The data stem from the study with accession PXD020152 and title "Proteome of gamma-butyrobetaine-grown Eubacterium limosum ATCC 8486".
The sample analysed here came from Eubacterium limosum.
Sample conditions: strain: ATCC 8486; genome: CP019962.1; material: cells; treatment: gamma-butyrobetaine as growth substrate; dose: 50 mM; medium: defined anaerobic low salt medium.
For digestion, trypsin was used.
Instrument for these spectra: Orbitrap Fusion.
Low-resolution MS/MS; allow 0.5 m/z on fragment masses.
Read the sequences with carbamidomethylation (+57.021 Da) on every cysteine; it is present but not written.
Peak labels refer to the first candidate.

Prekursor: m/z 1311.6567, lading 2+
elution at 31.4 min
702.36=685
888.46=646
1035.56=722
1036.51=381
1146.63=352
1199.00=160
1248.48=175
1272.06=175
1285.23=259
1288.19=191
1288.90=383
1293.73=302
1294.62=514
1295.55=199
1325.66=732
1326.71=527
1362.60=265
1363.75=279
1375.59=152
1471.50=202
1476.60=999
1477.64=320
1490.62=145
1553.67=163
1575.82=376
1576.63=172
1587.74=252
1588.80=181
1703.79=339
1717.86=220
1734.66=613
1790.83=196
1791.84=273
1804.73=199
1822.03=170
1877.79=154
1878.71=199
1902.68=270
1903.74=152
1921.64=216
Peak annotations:
  702.36 y6
  888.46 y8
  1035.56 y9
  1036.51 y9 isotope
  1146.63 b12
  1248.48 y11
  1362.60 y12
  1363.75 y12 isotope
  1476.60 y13
  1477.64 y13 isotope
  1575.82 y14
  1576.63 y14 isotope
  1587.74 b16
  1588.80 b16 isotope
  1703.79 y15
  1717.86 b17-NH3
  1734.66 b17
  1790.83 y16
  1804.73 b18-NH3
  1877.79 y17
  1878.71 y17 isotope
Possible peptides: {"ASGIVTSESSQVNNNVFSVNAEQLK": 0.90}
PTMs: none; Mass error: +2.1 ppm; Explained intensity: 60%; Protein: MurNAc-LAA domain-containing protein (B2M23_07270, A0AAC9W2P0); Position in protein: 266-290; Stretches of unproven order: A1-E8, N15-V16, S18-V19, N20-K25